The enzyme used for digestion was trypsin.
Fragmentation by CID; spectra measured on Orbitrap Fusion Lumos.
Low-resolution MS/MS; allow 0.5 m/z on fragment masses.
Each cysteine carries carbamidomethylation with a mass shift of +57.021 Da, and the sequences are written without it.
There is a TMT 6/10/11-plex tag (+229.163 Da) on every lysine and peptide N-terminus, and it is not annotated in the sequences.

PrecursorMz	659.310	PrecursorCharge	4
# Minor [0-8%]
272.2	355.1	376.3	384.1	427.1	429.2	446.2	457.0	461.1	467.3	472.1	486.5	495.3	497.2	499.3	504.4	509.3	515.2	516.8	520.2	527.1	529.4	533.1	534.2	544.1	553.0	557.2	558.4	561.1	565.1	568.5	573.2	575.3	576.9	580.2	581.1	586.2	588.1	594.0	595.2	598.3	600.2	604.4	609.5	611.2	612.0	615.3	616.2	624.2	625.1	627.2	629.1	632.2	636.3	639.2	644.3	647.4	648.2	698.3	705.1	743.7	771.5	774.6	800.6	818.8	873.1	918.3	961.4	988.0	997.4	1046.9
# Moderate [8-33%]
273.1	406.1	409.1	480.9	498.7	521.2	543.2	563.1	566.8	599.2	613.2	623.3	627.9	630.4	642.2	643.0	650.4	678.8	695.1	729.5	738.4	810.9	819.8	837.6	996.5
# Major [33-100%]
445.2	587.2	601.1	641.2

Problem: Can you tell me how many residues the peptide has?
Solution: The peptide is 21 residues long.

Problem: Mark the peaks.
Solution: 406.1 [y4]; 498.7 [y9 2+]; 543.2 [y5]; 544.1 [y5 iso1]; 566.8 [b8 2+]; 678.8 [y12-H2O 2+]; 695.1 [b10 2+]; 729.5 [b11-H2O 2+]; 738.4 [b11 2+]; 810.9 [b12-H2O 2+]; 819.8 [b12 2+]; 837.6 [y15 2+]; 961.4 [b6]; 996.5 [y9]; 997.4 [y9 iso1]

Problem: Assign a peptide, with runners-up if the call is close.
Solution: EQSSYHGNQQSYPQEVHGSSR, almost certain

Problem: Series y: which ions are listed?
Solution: y4, y5, y9 and y15.

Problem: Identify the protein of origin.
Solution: Transcription factor 20 (TCF20, Q9UGU0), residues 6 to 26.

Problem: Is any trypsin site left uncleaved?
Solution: None.